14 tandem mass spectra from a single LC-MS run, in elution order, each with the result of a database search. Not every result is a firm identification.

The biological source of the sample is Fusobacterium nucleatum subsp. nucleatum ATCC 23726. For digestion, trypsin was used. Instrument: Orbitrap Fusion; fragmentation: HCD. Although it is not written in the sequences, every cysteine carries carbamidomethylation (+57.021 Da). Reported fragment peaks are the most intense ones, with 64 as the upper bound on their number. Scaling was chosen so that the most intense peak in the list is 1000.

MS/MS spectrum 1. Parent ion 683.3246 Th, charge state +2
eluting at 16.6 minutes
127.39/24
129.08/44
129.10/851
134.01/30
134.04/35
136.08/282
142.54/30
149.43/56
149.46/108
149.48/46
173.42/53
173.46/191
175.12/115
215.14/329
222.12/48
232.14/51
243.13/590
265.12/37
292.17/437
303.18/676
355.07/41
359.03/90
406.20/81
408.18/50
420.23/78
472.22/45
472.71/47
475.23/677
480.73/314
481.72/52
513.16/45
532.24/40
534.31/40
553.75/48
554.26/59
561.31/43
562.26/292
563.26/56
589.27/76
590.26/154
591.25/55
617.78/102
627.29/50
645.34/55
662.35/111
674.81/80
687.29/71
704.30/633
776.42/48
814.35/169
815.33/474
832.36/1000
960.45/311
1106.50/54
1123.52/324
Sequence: LEYKQNN[Deamidated]GDAGR (strong)
Intensity explained: 75%
Backbone bonds with an ion: 9 of 11
Residues the ladder does not order: L1-E2, G8-D9
Matched peaks: y1+ +R 175.12, y2+ +G 232.14, y3+ +A 303.18, y5+ +GD 475.23, y6+ +N[Deamidated] 590.26, y7+ +N 704.30, y8+ +Q 832.36, y9+ +K 960.45, y9++ 480.73, y10+ +Y 1123.52, y10++ 562.26, b2+ +LE 243.13, b3+ +Y 406.20, b5+ +KQ 662.35, b9++ 532.24, y8-H2O+ 814.35, y8-NH3+ 815.33, y8-NH3++ 408.18, y9-NH3++ 472.22, y10-NH3+ 1106.50, y10-NH3++ 553.75, y11-H2O++ 617.78, a2+ 215.14, p-NH3++ 674.81, internal-YK 292.17, immonium Y 136.08

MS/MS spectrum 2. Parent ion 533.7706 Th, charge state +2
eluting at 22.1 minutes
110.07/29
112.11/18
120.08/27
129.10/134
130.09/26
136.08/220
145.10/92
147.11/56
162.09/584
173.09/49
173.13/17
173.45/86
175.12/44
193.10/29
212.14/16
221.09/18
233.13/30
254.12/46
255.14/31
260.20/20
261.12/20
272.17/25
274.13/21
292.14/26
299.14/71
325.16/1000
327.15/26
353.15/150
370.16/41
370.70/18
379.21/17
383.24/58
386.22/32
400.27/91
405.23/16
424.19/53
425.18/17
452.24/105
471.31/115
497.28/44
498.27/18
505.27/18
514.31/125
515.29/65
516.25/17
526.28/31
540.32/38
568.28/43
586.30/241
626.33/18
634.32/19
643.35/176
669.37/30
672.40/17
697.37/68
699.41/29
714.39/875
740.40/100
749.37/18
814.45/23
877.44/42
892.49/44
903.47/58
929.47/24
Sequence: not identified

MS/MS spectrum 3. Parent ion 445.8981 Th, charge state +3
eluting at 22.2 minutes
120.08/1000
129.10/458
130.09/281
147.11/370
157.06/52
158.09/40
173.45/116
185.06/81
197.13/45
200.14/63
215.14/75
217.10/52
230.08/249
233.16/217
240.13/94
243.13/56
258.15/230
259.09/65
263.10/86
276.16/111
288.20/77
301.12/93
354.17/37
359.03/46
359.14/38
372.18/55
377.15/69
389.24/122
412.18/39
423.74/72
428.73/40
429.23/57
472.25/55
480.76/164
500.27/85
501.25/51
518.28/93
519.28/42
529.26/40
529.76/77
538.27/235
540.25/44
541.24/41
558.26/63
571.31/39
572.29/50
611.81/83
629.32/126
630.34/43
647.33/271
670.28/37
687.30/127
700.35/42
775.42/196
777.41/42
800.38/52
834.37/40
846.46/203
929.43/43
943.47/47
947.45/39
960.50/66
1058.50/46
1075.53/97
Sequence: IFN[Deamidated]NAKEELEK (very strong)
Intensity explained: 78%
Backbone bonds with an ion: 10 of 10
Residues the ladder does not order: none
Matched peaks: y1+ +K 147.11, y2+ +E 276.16, y3+ +L 389.24, y4+ +E 518.28, y5+ +E 647.33, y6+ +K 775.42, y7+ +A 846.46, y7++ 423.74, y8+ +N 960.50, y8++ 480.76, y9+ +N[Deamidated] 1075.53, y9++ 538.27, y10++ +F 611.81, b8+ 947.45, y1-H2O+ 129.10, y1-NH3+ 130.09, y2-H2O+ 258.15, y4-H2O+ 500.27, y5-H2O+ 629.32, y8-NH3+ 943.47, y9-NH3+ 1058.50, y9-H2O++ 529.26, y9-NH3++ 529.76, b8-H2O+ 929.43, a2+ 233.16, internal-AK 200.14, internal-EL-CO 215.14, internal-N[Deamidated]N 230.08, internal-EL 243.13, internal-EE 259.09, internal-FN[Deamidated] 263.10, internal-N[Deamidated]NA 301.12, internal-EEL-H2O 354.17, internal-EEL 372.18, internal-FN[Deamidated]N 377.15, immonium F 120.08

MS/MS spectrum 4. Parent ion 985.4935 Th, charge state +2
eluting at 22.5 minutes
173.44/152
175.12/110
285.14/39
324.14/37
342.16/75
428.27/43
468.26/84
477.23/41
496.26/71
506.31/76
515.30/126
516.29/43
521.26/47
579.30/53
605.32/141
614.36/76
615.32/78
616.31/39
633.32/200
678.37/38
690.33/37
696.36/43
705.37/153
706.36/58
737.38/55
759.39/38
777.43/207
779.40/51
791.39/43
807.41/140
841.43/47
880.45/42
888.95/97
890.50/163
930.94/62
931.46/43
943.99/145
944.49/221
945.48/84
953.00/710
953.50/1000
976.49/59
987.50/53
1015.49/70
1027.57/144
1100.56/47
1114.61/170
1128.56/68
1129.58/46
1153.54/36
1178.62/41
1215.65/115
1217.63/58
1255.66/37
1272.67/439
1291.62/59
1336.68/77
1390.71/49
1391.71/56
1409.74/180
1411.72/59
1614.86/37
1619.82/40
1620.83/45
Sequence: KYGFHGTSHLYVSGIM[Oxidation]R via the M+1 peak (very strong)
Intensity explained: 67%
Backbone bonds with an ion: 10 of 16
Residues the ladder does not order: K1-G3, S8-H9, S13-M16
Matched peaks: y1+ +R 175.12, y5+ 579.30, y6+ +V 678.37, y7+ +Y 841.43, y10+ +SHL 1178.62, y12+ +GT 1336.68, y13++ +H 737.38, y14+ +F 1620.83, b4+ 496.26, b5+ +H 633.32, b6+ +G 690.33, b7+ +T 791.39, b9+ +SH 1015.49, b10+ +L 1128.56, b11+ +Y 1291.62, b12+ +V 1390.71, y4-CH4SO+ 428.27, y5-CH4SO+ 515.30, y6-CH4SO+ 614.36, y7-CH4SO+ 777.43, y9-CH4SO+ 1027.57, y10-CH4SO+ 1114.61, y11-CH4SO+ 1215.65, y12-CH4SO+ 1272.67, y13-CH4SO+ 1409.74, y13-CH4SO++ 705.37, a5+ 605.32, p-CH4SO++ 953.00, p-NH3++ 976.49, p-CH4SO++ 13C 953.50, b12+ 13C 1391.71

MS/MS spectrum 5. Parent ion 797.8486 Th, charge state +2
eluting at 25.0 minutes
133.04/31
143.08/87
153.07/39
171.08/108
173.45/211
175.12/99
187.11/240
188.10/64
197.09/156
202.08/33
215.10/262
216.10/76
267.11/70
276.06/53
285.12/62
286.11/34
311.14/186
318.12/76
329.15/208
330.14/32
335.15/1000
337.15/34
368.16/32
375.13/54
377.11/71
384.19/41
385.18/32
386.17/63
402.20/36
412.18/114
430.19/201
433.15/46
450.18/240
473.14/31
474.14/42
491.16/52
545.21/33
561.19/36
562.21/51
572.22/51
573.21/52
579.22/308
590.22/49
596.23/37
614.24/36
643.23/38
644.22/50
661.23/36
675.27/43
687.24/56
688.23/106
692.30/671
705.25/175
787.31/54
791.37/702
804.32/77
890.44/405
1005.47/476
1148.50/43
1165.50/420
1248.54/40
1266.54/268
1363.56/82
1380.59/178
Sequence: [Delta:H(2)C(2)]-TSNTCDVVLEDCR (strong)
Intensity explained: 84%
Backbone bonds with an ion: 11 of 12
Residues the ladder does not order: T1-S2
Matched peaks: y1+ +R 175.12, y2+ +C 335.15, y3+ +D 450.18, y4+ +E 579.22, y5+ +L 692.30, y6+ +V 791.37, y7+ +V 890.44, y8+ +D 1005.47, y9+ +C 1165.50, y10+ +T 1266.54, y11+ +N 1380.59, b2+ +[Delta:H(2)C(2)]-TS 215.10, b3+ +N 329.15, b4+ +T 430.19, b5+ +C 590.22, b6+ +D 705.25, b7+ +V 804.32, y2-NH3+ 318.12, y3-NH3+ 433.15, y5-NH3+ 675.27, y10-H2O+ 1248.54, y11-NH3+ 1363.56, b2-H2O+ 197.09, b3-H2O+ 311.14, b4-H2O+ 412.18, b5-H2O+ 572.22, b6-H2O+ 687.24, b6-NH3+ 688.23, a2+ 187.11, internal-NT-CO 188.10, internal-SN 202.08, internal-NT 216.10, internal-CD 276.06, internal-CDV 375.13, internal-TCD 377.11, internal-NTCD 491.16, immonium C(cam) 133.04

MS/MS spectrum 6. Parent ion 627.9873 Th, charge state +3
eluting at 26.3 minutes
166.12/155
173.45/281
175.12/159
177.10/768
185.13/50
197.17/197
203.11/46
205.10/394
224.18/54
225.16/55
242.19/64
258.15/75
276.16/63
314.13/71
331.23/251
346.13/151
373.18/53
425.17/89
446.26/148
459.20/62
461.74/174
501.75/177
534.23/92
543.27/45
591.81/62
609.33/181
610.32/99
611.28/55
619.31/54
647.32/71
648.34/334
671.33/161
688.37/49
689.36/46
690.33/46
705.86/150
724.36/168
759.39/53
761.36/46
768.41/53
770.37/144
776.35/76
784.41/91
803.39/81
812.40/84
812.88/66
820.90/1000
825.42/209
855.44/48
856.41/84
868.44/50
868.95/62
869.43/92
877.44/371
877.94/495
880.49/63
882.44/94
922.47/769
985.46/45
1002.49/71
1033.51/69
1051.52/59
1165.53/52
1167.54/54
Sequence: KITEDLYW[Dioxidation]IGANDRR (weak)
Matched peaks: y1+ +R 175.12, y2+ +R 331.23, y2++ 166.12, y10++ 648.34, y11++ +D 705.86, y12++ +E 770.37, y13++ +T 820.90, y14++ +I 877.44, b2+ +KI 242.19, y4-NH3+ 543.27, y6-NH3+ 671.33, y7-NH3+ 784.41, y8-NH3+ 1002.49, y8-NH3++ 501.75, y14-H2O++ 868.44, b2-H2O+ 224.18, b2-NH3+ 225.16, internal-TED 346.13, y14++ 13C 877.94

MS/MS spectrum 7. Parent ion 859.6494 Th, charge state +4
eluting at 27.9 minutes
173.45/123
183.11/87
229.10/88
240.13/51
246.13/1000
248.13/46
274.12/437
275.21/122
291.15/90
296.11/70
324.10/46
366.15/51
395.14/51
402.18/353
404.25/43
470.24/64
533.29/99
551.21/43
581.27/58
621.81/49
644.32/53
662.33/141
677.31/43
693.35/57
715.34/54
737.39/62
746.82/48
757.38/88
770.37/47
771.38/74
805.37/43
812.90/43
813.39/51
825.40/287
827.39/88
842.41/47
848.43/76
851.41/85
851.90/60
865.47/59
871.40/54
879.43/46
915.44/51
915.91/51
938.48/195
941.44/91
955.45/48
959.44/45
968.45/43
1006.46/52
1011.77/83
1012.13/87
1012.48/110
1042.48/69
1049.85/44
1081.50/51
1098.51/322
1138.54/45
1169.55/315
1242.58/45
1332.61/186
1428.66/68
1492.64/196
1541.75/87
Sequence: CLQPDTRPGIKFDDEGICYACLYEEEKK via the M+1 peak (very strong)
Intensity explained: 61%
Backbone bonds with an ion: 15 of 27
Residues the ladder does not order: C1-L2, P4-R7, G9-G16
Matched peaks: y2+ +KK 275.21, y3+ +E 404.25, y4+ +E 533.29, y5+ +E 662.33, y6+ +Y 825.40, y7+ +L 938.48, y8+ +C 1098.51, y9+ +A 1169.55, y10+ +Y 1332.61, y11+ +C 1492.64, y11++ 746.82, b2+ +CL 274.12, b3+ +Q 402.18, b7+ 871.40, b8+ +P 968.45, b16++ 915.44, y5-H2O+ 644.32, y8-NH3+ 1081.50, b14-H2O++ 813.39, a2+ 246.13, internal-CYA 395.14, internal-PDTR 470.24

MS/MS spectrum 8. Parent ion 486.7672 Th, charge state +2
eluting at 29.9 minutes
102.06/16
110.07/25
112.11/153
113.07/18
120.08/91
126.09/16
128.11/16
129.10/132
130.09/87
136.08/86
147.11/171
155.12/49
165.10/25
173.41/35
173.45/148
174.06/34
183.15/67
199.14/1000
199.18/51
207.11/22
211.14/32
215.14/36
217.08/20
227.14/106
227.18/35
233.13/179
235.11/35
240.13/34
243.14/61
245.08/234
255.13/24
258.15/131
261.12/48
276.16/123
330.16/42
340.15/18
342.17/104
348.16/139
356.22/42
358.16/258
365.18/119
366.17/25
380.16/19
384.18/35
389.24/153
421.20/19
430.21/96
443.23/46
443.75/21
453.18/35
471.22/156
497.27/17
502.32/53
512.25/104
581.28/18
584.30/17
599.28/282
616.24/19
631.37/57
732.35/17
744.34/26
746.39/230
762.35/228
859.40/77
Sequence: [Delta:H(2)C(2)]-SLDEILEK (strong)
Intensity explained: 56%
Backbone bonds with an ion: 6 of 7
Residues the ladder does not order: S1-L2
Matched peaks: y1+ +K 147.11, y2+ +E 276.16, y3+ +L 389.24, y4+ +I 502.32, y5+ +E 631.37, y6+ +D 746.39, b2+ +[Delta:H(2)C(2)]-SL 227.14, b3+ +D 342.17, b5+ +EI 584.30, y1-H2O+ 129.10, y1-NH3+ 130.09, y2-H2O+ 258.15, y6-NH3++ 365.18, a2+ 199.14, internal-IL-CO 199.18, internal-EI-CO 215.14, internal-DE-CO 217.08, internal-IL 227.18, internal-EI 243.14, internal-DE 245.08, internal-LDE-H2O 340.15, internal-EIL 356.22, internal-LDE 358.16, immonium E 102.06

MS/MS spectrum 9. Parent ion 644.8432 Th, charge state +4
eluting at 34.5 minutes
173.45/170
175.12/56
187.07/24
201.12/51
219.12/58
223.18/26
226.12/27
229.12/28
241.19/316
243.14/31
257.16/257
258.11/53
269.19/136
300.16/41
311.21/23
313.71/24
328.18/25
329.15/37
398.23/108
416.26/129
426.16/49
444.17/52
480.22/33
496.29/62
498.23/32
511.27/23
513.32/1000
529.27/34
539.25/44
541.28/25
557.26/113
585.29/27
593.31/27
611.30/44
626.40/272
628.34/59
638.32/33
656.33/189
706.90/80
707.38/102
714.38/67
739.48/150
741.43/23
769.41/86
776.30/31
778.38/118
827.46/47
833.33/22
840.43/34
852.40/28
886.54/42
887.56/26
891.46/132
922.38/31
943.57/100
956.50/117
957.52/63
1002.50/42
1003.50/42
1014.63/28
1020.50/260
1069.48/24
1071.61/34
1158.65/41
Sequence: AGEAN[Deamidated]LVIAGGTESM[Oxidation]SGAGFILPGAIR (strong)
Intensity explained: 55%
Backbone bonds with an ion: 16 of 26
Residues the ladder does not order: A1-E3, A9-G10, G11-M15, S16-G17, G24-I26
Matched peaks: y1+ +R 175.12, y4+ +GAI 416.26, y5+ +P 513.32, y5++ 257.16, y6+ +L 626.40, y7+ +I 739.48, y8+ +F 886.54, y9+ +G 943.57, y10+ +A 1014.63, y12+ +SG 1158.65, y17++ 840.43, b3+ +AGE 258.11, b4+ +A 329.15, b5+ +N[Deamidated] 444.17, b6+ +L 557.26, b7+ +V 656.33, b8+ +I 769.41, y5-NH3+ 496.29, b5-H2O+ 426.16, b6-H2O+ 539.25, b7-H2O+ 638.32, internal-GE 187.07, internal-N[Deamidated]L-CO 201.12, internal-PGA 226.12, internal-N[Deamidated]L 229.12, internal-AN[Deamidated]L 300.16, internal-N[Deamidated]LV 328.18

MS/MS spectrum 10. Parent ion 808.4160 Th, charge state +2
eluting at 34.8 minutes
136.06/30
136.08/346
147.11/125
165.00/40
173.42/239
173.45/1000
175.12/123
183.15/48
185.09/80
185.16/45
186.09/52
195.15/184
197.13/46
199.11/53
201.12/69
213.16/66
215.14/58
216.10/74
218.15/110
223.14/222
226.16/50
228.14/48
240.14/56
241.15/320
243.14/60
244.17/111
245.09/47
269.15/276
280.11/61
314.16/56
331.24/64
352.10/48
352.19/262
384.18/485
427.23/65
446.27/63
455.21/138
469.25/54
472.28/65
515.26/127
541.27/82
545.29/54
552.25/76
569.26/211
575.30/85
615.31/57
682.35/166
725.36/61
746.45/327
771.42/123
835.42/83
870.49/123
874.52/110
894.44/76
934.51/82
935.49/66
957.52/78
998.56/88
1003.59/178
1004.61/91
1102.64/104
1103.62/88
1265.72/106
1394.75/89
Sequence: [Delta:H(2)C(2)]-LEDANLVM[Oxidation]IEDLAK (strong)
Intensity explained: 30%
Backbone bonds with an ion: 11 of 13
Residues the ladder does not order: L1-E2, M8-I9
Matched peaks: y1+ +K 147.11, y2+ +A 218.15, y3+ +L 331.24, y4+ +D 446.27, y5+ +E 575.30, y7+ +M[Oxidation]I 835.42, y8+ +V 934.51, b2+ +[Delta:H(2)C(2)]-LE 269.15, b3+ +D 384.18, b4+ +A 455.21, b5+ +N 569.26, b6+ +L 682.35, y2-NH3+ 201.12, y7-CH4SO+ 771.42, a2+ 241.15

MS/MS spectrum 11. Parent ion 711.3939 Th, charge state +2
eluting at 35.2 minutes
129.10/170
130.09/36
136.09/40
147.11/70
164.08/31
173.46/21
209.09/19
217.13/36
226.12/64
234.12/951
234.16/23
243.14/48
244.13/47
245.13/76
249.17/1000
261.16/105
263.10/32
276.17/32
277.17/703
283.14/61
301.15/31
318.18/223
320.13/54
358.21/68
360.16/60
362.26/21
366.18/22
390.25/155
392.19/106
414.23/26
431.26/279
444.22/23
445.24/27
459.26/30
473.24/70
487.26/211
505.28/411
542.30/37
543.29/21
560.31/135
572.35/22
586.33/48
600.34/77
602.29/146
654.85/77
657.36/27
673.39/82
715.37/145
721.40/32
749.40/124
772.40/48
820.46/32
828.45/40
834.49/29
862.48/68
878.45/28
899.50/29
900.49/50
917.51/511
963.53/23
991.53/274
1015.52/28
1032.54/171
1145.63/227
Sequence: [Delta:H(2)C(2)]-LHLDPFLEIGNK (strong)
Intensity explained: 74%
Backbone bonds with an ion: 10 of 11
Residues the ladder does not order: L1-H2
Matched peaks: y1+ +K 147.11, y2+ +N 261.16, y3+ +G 318.18, y4+ +I 431.26, y5+ +E 560.31, y6+ +L 673.39, y7+ +F 820.46, y8+ +P 917.51, y8++ 459.26, y9+ +D 1032.54, y10+ +L 1145.63, b2+ +[Delta:H(2)C(2)]-LH 277.17, b3+ +L 390.25, b4+ +D 505.28, b6+ +PF 749.40, b7+ +L 862.48, b8+ +E 991.53, y1-H2O+ 129.10, y1-NH3+ 130.09, y2-NH3+ 244.13, y3-NH3+ 301.15, y4-NH3+ 414.23, y5-H2O+ 542.30, y8-H2O+ 899.50, y8-NH3+ 900.49, a2+ 249.17, a3+ 362.26, a6+ 721.40, a7+ 834.49, a8+ 963.53, internal-PF-CO 217.13, internal-LE 243.14, internal-PF 245.13, internal-PFL 358.21, internal-DPF 360.16, internal-HLD 366.18, internal-LDPF 473.24, internal-PFLE 487.26, internal-PFLEI 600.34, internal-PFLEIG 657.36

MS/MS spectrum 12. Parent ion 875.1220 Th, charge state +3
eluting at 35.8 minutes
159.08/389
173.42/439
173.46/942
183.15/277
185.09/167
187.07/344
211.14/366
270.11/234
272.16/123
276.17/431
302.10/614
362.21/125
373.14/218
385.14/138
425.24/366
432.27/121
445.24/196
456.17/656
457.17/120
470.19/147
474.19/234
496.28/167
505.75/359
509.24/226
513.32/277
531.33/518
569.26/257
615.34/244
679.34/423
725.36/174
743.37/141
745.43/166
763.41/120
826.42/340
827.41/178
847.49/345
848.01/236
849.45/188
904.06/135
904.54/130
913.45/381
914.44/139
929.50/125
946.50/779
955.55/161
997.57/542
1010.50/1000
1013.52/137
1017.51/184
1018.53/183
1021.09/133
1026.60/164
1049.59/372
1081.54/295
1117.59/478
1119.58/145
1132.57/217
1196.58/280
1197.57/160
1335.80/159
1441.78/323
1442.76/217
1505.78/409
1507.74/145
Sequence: DADATIGVFKVPLVDAPSFGIM[Oxidation]NTK via the M+1 peak (very strong)
Intensity explained: 61%
Backbone bonds with an ion: 15 of 24
Residues the ladder does not order: D1-A2, I6-V8, F9-K10, P12-V14, G20-I21, N23-K25
Matched peaks: y3+ +NTK 362.21, y4+ +M[Oxidation] 509.24, y6+ +GI 679.34, y7+ +F 826.42, y8+ +S 913.45, y9+ +P 1010.50, y9++ 505.75, y10+ +A 1081.54, y11+ +D 1196.58, y14+ +PLV 1505.78, b2+ +DA 187.07, b3+ +D 302.10, b4+ +A 373.14, b5+ +T 474.19, b8+ +IGV 743.37, b10+ +FK 1018.53, b11+ +V 1117.59, y4-CH4SO+ 445.24, y8-CH4SO+ 849.45, y9-CH4SO+ 946.50, y11-CH4SO+ 1132.57, y14-CH4SO+ 1441.78, b5-H2O+ 456.17, b6-H2O+ 569.26, b8-H2O+ 725.36, a2+ 159.08, internal-PL-CO 183.15, internal-PS 185.09, internal-PL 211.14, internal-TIG 272.16, internal-FK 276.17, internal-PLVD 425.24, internal-GVFK 432.27, internal-PLVDA 496.28

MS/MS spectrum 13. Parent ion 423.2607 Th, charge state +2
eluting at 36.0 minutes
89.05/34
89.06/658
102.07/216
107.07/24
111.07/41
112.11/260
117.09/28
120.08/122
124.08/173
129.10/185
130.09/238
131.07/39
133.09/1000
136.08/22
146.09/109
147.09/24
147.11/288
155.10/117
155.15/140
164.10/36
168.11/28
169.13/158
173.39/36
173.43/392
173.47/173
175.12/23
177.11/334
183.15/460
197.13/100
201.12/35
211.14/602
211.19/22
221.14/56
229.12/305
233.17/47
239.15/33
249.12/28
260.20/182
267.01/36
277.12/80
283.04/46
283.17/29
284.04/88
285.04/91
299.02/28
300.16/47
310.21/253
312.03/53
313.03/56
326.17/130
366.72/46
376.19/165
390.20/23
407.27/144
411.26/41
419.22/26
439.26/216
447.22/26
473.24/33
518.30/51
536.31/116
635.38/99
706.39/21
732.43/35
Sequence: not identified

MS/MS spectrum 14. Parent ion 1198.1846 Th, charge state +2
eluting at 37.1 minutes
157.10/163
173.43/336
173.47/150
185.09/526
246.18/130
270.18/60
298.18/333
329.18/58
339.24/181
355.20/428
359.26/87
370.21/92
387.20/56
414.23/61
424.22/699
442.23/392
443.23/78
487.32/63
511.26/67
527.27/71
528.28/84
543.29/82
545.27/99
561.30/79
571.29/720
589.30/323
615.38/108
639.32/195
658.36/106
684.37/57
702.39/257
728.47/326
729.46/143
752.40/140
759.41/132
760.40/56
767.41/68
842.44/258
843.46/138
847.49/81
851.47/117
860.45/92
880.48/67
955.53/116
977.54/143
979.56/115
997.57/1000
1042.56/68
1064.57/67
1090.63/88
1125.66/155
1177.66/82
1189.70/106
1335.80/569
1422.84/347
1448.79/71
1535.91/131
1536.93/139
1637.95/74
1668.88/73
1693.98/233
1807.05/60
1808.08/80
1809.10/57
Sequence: [Delta:H(2)C(2)]-SAIGSFLGTLSPLKPGDLGAQIVK (strong)
Intensity explained: 74%
Backbone bonds with an ion: 17 of 23
Residues the ladder does not order: S1-A2, P12-L13, P15-D17, G19-A20, V23-K24
Matched peaks: y2+ +VK 246.18, y3+ +I 359.26, y4+ +Q 487.32, y6+ +GA 615.38, y7+ +L 728.47, y10+ +PGD 997.57, y11+ +K 1125.66, y13+ +PL 1335.80, y14+ +S 1422.84, y15+ +L 1535.91, y17+ +GT 1693.98, y17++ 847.49, y18+ +L 1807.05, b2+ +[Delta:H(2)C(2)]-SA 185.09, b3+ +I 298.18, b4+ +G 355.20, b5+ +S 442.23, b6+ +F 589.30, b7+ +L 702.39, b8+ +G 759.41, b9+ +T 860.45, y10-H2O+ 979.56, b5-H2O+ 424.22, b6-H2O+ 571.29, b7-H2O+ 684.37, b9-H2O+ 842.44, b10-H2O+ 955.53, b11-H2O+ 1042.56, a2+ 157.10, a3+ 270.18, a5+ 414.23, a6+ 561.30, internal-AIGS 329.18, internal-PLK 339.24, internal-LGAQ 370.21